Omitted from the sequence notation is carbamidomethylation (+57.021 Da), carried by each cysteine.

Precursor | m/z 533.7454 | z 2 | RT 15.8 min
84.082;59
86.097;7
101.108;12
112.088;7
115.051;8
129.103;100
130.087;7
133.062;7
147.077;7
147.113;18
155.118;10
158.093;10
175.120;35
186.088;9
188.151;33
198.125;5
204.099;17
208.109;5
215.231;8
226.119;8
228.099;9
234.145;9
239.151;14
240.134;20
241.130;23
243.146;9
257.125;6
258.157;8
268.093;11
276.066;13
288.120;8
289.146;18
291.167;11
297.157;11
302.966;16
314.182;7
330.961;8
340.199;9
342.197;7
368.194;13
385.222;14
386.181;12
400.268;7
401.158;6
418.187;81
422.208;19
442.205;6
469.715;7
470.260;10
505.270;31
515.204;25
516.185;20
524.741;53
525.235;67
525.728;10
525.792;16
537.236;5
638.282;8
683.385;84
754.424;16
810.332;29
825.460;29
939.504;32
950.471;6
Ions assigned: {"147.113": "y1 +K", "234.145": "y2 +S", "291.167": "y3 +G", "422.208": "y4 +M", "537.236": "y5 +D", "638.282": "y6 +T", "810.332": "y8 +GD", "469.715": "y9^2+ +K", "314.182": "b3 +QKG", "129.103": "y1-18", "130.087": "y1-17", "239.151": "b2-18", "240.134": "b2-17", "297.157": "b3-17", "524.741": "p-18^2+", "525.235": "p-17^2+", "84.082": "imm(K-17)", "101.108": "imm(K)"}
What it could be:
#1 QKGDTDMGSK (firm)
Formula: C41H71N13O18S | Monoisotopic mass: 1065.4761 Da | Precursor mass error: +0.2 ppm | Share of listed intensity explained: 38% | Backbone bonds with an ion: 9 of 9 | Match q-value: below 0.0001 | Protein's organism: Ectocarpus siliculosus | Order not fixed by the main ion series: none
Probably mixed in: KNAAPGEKPR (2+), giving y1 175.120, b2 243.146, b4 385.222, y3 400.268, y6 683.385, y7 754.424, y8 825.460, y9 939.504

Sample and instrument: The sample originates from Ectocarpus siliculosus. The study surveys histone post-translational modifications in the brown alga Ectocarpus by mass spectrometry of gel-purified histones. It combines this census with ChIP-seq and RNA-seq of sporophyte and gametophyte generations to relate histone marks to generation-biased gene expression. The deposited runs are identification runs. Conditions of this sample: strain: Ec32; material: histones from isolated nuclei; extract: acid-extracted histones, SDS-PAGE gel band, protease digest. Proteolytic enzyme: trypsin. The peptide ions were fragmented by HCD; the mass spectrometer was Q Exactive HF-X.